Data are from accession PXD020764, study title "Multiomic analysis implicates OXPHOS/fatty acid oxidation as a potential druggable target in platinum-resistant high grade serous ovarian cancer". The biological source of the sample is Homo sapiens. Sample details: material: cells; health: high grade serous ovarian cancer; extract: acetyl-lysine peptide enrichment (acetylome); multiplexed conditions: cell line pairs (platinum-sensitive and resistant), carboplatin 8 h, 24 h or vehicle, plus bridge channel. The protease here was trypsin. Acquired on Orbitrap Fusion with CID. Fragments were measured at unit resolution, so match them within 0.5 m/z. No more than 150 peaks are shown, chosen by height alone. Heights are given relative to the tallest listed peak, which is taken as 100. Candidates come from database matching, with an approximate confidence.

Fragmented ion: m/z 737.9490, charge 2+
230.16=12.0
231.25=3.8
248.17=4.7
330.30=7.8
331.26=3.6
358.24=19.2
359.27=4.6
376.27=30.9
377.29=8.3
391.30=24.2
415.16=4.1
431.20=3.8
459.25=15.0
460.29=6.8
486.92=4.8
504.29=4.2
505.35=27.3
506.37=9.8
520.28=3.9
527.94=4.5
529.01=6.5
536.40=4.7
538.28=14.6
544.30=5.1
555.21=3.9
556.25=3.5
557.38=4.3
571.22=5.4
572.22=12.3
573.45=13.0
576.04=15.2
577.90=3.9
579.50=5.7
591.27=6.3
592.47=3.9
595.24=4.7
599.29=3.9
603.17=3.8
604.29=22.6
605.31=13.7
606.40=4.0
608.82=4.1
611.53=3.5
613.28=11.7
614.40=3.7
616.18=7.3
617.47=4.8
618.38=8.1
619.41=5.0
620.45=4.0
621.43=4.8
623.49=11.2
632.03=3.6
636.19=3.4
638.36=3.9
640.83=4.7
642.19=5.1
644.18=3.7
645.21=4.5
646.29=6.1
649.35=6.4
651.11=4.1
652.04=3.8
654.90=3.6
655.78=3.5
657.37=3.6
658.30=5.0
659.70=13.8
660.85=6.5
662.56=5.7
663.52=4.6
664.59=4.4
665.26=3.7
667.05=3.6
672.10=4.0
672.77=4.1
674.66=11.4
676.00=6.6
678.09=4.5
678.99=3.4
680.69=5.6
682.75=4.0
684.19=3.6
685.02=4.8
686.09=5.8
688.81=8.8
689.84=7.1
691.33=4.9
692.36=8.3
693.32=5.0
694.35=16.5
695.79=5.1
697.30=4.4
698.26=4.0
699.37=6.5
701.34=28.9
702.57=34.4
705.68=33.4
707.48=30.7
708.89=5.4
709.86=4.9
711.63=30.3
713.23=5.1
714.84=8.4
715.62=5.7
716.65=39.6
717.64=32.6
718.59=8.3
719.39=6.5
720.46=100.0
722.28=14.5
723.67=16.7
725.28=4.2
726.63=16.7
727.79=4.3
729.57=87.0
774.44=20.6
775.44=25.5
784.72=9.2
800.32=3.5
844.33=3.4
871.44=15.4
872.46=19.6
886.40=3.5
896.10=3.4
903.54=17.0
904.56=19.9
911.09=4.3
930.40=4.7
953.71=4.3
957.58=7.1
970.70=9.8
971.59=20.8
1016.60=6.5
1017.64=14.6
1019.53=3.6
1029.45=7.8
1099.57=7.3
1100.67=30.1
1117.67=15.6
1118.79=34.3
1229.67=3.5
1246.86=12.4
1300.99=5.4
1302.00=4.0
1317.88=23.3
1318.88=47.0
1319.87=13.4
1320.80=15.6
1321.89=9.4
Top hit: [TMT6plex]-QTLEK[Acetyl]VEK[TMT6plex] (firm, 99%)
Monoisotopic mass: 1473.8808 Da
Error: +1.8 ppm
Cleavages seen: 7 of 7
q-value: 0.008
From protein: Leucine-rich PPR motif-containing protein, mitochondrial (LRPPRC, P42704)
Position in protein: 288-295
Protein's organism: Homo sapiens
Residues whose order the peaks leave open: none
Peak labels: 330.30 is a1; 358.24 is b1; 376.27 is y1; 377.29 is y1 isotope; 431.20 is a2; 459.25 is b2; 505.35 is y2; 506.37 is y2 isotope; 544.30 is a3; 572.22 is b3; 604.29 is y3; 701.34 is b4; 774.44 is y4; 871.44 is b5; 903.54 is y5; 970.70 is b6; 1016.60 is y6; 1100.67 is y7-NH3; 1117.67 is y7